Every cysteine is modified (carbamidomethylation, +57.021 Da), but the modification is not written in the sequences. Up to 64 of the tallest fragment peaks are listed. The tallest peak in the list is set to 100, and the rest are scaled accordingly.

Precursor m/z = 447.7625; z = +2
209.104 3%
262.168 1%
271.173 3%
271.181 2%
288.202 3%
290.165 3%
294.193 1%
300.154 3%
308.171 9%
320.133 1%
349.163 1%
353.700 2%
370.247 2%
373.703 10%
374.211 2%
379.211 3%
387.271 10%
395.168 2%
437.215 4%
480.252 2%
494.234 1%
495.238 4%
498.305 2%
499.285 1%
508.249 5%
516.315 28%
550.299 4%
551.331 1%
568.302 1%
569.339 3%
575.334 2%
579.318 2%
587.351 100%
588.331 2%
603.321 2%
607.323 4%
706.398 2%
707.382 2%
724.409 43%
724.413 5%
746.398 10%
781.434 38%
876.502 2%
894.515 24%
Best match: LGHAEVIR (confidence 99%)
PTMs: none | Formula: C39H67N13O11 | Share of listed intensity explained: 85% | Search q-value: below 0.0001 | From protein: Serine palmitoyltransferase (spt, A0A0H3C7E9) | Protein's organism: Caulobacter vibrioides
Ions assigned: 209.104 -> int(HA), 271.173 -> y(2)-NH3, 288.202 -> y(2), 290.165 -> b(3)-H2O, 300.154 -> int(AEV), 308.171 -> b(3), 353.700 -> y(6)-H2O(2+), 370.247 -> y(3)-NH3, 379.211 -> b(4), 387.271 -> y(3), 395.168 -> int(GHAE), 437.215 -> int(HAEV), 480.252 -> a(5), 498.305 -> y(4)-H2O, 499.285 -> y(4)-NH3, 508.249 -> b(5), 516.315 -> y(4), 569.339 -> y(5)-H2O, 587.351 -> y(5), 607.323 -> b(6), 706.398 -> y(6)-H2O, 707.382 -> y(6)-NH3, 724.409 -> y(6), 781.434 -> y(7), 894.515 -> precursor

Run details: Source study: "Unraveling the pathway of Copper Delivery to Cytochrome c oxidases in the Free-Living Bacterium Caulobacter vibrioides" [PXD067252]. Sample from Caulobacter vibrioides NA1000. Sample conditions: strain: NA1000; material: whole cells. Digestion of the proteins employed trypsin. Instrument used: timsTOF Pro.